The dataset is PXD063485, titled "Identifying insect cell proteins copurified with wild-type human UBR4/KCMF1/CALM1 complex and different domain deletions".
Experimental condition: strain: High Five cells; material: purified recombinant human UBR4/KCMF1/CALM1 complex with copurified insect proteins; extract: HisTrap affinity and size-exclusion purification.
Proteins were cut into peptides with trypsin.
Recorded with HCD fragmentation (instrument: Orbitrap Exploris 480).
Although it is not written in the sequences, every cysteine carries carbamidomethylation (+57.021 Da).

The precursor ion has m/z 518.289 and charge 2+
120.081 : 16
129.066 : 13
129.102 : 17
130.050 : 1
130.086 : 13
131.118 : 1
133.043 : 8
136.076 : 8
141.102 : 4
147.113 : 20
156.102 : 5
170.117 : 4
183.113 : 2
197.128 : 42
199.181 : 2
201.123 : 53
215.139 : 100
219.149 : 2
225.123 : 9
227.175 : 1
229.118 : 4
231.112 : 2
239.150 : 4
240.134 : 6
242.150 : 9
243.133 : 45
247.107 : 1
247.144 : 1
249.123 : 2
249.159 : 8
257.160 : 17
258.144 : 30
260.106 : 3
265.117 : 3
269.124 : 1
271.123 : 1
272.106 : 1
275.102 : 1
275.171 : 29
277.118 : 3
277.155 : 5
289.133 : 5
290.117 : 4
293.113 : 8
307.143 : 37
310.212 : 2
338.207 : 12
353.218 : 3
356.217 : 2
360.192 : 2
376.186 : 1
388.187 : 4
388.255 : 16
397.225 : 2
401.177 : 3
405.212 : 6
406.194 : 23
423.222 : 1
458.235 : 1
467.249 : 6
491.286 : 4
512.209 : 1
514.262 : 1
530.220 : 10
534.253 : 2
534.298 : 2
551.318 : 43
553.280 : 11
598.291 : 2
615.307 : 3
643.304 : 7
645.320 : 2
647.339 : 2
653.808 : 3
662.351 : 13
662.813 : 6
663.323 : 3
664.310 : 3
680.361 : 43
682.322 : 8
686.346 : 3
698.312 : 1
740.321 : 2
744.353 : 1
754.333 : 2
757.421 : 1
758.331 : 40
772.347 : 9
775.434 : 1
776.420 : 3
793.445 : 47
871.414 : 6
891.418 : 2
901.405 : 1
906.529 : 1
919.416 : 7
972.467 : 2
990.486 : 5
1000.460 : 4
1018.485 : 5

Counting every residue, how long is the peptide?
The peptide has 8 residues.

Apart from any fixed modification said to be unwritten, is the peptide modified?
No modification to report.

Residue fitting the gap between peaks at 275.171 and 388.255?
Delta = 113.084; match: leucine or isoleucine (L/I) (residue mass 113.084).

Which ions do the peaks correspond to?
ion	m/z
y1+ +K	147.113
y2+ +Q	275.171
y3+ +I	388.255
y4+ +Y	551.318
y5+ +E	680.361
y6+ +L	793.445
y6++	397.225
y7+ +I	906.529
b2+ +EI	243.133
b3+ +L	356.217
y1-H2O+	129.102
y1-NH3+	130.086
y2-H2O+	257.160
y2-NH3+	258.144
y5-H2O+	662.351
y6-H2O+	775.434
y6-NH3+	776.420
b2-H2O+	225.123
b3-H2O+	338.207
b4-H2O+	467.249
a2+	215.139
internal-IL-CO	199.181
internal-IL	227.175
internal-IQ	242.150
internal-YI-CO	249.159
internal-EY-CO	265.117
internal-EY-H2O	275.102
internal-YI	277.155
internal-EY	293.113
internal-LEY-H2O	388.187
internal-YIQ	405.212
internal-LEY	406.194
internal-EYIQ	534.253
Imm-Y	136.076

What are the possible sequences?
1. EILEYIQK | 99%